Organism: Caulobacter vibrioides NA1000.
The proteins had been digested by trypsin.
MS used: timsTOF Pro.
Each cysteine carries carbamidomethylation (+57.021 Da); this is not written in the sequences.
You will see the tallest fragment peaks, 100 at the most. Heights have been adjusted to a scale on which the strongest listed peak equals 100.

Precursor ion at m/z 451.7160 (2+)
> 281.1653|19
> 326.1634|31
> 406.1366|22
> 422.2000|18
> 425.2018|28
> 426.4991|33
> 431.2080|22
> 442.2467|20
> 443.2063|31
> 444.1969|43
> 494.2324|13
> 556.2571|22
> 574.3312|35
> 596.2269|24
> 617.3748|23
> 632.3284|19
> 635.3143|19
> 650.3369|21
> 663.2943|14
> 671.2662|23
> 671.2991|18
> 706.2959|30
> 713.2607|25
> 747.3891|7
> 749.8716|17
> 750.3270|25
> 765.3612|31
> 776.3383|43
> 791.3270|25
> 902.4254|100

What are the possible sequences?
HDFRDGR (98%)

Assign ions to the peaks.
443.2063 is p-17(2+), 556.2571 is b4, 632.3284 is y5-18, 650.3369 is y5, 671.2991 is b5, 765.3612 is y6, 902.4254 is p

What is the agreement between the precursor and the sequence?
Referenced to the computed m/z of 451.7150, the error is +2.2 ppm.

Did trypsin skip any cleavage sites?
Missed after R4; count 1.